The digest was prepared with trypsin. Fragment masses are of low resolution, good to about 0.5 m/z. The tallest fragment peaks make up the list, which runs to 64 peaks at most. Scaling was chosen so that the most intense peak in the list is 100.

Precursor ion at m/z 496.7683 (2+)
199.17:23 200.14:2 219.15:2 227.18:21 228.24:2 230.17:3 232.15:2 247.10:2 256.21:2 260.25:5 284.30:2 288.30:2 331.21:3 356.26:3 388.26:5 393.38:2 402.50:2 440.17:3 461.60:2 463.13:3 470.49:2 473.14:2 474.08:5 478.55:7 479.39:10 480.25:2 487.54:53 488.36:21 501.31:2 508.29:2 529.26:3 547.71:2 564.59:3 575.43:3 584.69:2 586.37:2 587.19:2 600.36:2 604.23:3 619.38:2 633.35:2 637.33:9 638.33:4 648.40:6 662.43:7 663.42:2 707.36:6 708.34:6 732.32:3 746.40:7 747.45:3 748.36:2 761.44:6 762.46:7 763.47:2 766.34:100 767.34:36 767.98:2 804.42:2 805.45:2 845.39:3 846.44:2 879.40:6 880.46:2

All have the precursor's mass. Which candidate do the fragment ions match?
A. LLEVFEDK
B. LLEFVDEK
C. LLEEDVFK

C
Matches (b and y ions) = 7 for A, 7 for B and 10 for C.

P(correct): 0.99
Fragment ions: 199.17: a2 | 227.18: b2 | 356.26: b3 | 487.54: precursor-H2O++ | 508.29: y4 | 619.38: y5-H2O | 637.33: y5 | 638.33: y5 isotope | 766.34: y6 | 767.34: y6 isotope | 846.44: b7 | 879.40: y7 | 880.46: y7 isotope